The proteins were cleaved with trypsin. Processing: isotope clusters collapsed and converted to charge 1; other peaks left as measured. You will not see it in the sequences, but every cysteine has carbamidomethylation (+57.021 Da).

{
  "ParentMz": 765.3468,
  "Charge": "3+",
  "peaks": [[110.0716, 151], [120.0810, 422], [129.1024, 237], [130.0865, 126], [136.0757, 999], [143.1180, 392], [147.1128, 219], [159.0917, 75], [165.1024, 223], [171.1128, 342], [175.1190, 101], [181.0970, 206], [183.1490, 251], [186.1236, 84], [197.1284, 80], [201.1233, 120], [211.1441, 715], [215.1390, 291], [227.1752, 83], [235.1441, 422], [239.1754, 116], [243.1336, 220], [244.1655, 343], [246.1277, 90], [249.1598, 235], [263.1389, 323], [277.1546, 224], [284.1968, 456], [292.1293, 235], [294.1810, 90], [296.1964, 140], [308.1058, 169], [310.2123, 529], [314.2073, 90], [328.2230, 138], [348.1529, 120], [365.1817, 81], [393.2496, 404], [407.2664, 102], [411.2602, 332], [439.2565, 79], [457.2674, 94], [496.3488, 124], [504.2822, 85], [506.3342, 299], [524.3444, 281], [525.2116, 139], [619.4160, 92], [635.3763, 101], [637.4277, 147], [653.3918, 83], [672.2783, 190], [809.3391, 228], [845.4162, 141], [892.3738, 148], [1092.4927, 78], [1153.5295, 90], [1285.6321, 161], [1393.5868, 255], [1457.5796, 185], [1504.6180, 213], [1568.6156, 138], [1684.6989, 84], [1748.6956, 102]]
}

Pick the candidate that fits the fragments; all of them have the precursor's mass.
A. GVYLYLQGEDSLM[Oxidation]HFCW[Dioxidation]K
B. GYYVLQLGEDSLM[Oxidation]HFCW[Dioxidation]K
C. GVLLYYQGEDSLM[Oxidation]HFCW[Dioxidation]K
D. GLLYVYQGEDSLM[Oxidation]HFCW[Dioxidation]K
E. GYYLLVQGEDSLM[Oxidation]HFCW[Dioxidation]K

Candidate D. Matched ions (b and y): 6 for A, 6 for B, 7 for C, 9 for D and 7 for E.

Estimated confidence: highly likely, 90%
Identified fragments: {"147.1128": "y1", "365.1817": "y2", "525.2116": "y3", "672.2783": "y4", "809.3391": "y5", "1457.5796": "y11", "1748.6956": "y13", "171.1128": "b2", "284.1968": "b3", "129.1024": "y1-H2O", "130.0865": "y1-NH3", "348.1529": "y2-NH3", "892.3738": "y6-CH4SO", "1092.4927": "y8-CH4SO", "1393.5868": "y11-CH4SO", "1568.6156": "y12-NH3", "1684.6989": "y13-CH4SO", "143.1180": "a2", "110.0716": "Imm-H", "120.0810": "Imm-F", "136.0757": "Imm-Y", "159.0917": "Imm-W"}